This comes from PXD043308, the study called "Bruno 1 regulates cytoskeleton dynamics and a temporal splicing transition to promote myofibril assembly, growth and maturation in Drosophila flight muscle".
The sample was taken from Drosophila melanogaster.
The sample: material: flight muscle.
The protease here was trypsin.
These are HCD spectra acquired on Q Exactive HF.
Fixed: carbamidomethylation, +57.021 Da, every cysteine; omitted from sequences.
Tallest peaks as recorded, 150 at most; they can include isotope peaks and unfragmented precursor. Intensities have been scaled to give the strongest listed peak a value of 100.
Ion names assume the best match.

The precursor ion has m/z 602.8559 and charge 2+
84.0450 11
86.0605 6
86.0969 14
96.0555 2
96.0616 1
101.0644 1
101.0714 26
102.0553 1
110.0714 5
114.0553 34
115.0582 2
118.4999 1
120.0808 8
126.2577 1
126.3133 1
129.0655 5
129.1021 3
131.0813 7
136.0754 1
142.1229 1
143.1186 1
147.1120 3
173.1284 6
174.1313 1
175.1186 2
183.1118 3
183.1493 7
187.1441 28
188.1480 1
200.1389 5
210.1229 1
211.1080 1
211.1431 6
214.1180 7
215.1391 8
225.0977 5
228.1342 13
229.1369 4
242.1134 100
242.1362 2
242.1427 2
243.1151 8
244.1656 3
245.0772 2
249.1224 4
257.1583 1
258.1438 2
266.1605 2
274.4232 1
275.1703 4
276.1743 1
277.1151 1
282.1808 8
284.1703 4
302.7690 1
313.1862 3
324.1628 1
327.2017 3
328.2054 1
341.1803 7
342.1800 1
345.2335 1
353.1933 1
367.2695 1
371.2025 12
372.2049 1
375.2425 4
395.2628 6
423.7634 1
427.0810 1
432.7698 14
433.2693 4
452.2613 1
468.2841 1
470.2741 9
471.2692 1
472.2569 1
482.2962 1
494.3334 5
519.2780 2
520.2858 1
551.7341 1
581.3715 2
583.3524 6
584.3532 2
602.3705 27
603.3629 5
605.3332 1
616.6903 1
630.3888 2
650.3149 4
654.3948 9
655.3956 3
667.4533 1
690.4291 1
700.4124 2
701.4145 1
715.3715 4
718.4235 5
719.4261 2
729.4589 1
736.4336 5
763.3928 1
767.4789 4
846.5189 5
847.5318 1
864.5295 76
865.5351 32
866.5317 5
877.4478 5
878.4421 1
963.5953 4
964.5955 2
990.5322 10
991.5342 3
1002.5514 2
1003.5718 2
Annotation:
147.1120  y1
284.1703  y2
371.2025  y3
470.2741  y4
583.3524  y5
654.3948  y6
767.4789  y7
864.5295  y8
432.7698  y8^2
963.5953  y9
482.2962  y9^2
114.0553  b1
242.1134  b2
341.1803  b3
129.1021  y1-H2O
266.1605  y2-H2O
353.1933  y3-H2O
452.2613  y4-H2O
375.2425  y7-H2O^2
846.5189  y8-H2O
423.7634  y8-H2O^2
605.3332  b6-NH3
718.4235  b7-NH3
86.0605  a1
214.1180  a2
313.1862  a3
183.1493  int. PL-CO
200.1389  int. QV-CO
211.1431  int. PL
225.0977  int. SH
228.1342  int. QV
282.1808  int. PLA
395.2628  int. PLAI
494.3334  int. PLAIV
84.0450  imm(Q-NH3)
86.0969  imm(L/I)
101.0714  imm(Q)
110.0714  imm(H)
115.0582  b1 13C
229.1369  int. QV 13C
243.1151  b2 13C
342.1800  b3 13C
372.2049  y3 13C
433.2693  y8^2 13C
584.3532  y5 13C
655.3956  y6 13C
719.4261  b7-NH3 13C
865.5351  y8 13C
866.5317  y8 13C2
964.5955  y9 13C
Hits:
1. [Acetyl]-AQVPLAIVSHK: very strong, 99%
Mods: acetylation on the N-terminus
Calculated monoisotopic mass: 1203.6976 Da
Mass error: -0.3 ppm
Share of listed intensity explained: 71%
Cleavages seen: 10 of 10
Protein: NADH dehydrogenase [ubiquinone] 1 beta subcomplex subunit 9 (ND-B22, Q9VJZ4)
Position in protein: 2-12
Residues the ladder does not order: none